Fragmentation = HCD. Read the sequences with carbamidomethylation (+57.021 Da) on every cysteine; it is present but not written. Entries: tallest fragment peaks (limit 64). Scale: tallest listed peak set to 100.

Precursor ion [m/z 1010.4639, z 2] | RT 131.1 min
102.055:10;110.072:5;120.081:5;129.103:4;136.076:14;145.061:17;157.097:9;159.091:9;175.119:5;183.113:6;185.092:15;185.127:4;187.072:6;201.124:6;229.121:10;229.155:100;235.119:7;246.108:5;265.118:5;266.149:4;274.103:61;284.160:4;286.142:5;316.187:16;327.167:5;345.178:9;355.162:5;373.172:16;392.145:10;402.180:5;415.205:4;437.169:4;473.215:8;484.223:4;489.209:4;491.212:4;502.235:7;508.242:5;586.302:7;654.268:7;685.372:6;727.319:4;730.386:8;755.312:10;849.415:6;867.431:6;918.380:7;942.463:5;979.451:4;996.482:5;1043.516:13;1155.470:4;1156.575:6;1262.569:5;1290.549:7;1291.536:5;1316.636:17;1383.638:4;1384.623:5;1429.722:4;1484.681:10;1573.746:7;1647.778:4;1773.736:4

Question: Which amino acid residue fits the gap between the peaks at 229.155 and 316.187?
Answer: The gap is 87.032, which matches serine (S), residue mass 87.032.

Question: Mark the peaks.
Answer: 102.055 E immonium, 110.072 H immonium, 136.076 Y immonium, 145.061 b2+, 157.097 int PS-CO, 185.092 int PS, 187.072 int GE, 229.155 y2+, 235.119 int HP, 246.108 a3+, 265.118 int YT, 266.149 int PSV-H2O, 274.103 b3+, 284.160 int PSV, 286.142 int GEV, 316.187 y3+, 345.178 a4+, 355.162 b4-H2O+, 373.172 b4+, 489.209 int TCQV, 502.235 int PSVMS, 730.386 y7+, 867.431 y8+, 996.482 y9+, 1290.549 b11+, 1383.638 y12+, 1484.681 y13+

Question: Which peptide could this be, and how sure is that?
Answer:
* SGEVYTCQVEHPSVMSPL (prob. 0.99)

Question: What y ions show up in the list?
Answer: y2, y3, y7, y8, y9, y12 and y13.

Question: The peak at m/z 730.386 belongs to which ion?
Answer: Peak at m/z 730.386, assigned y7+: the last 7 residues (PSVMSPL), charge 1+.

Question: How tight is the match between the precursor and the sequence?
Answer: Calculated m/z 1010.4612 implies an error of +2.7 ppm.

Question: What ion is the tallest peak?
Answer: The peak at m/z 229.155 is the ion y2+, which here means the last 2 residues (PL), charge 1+.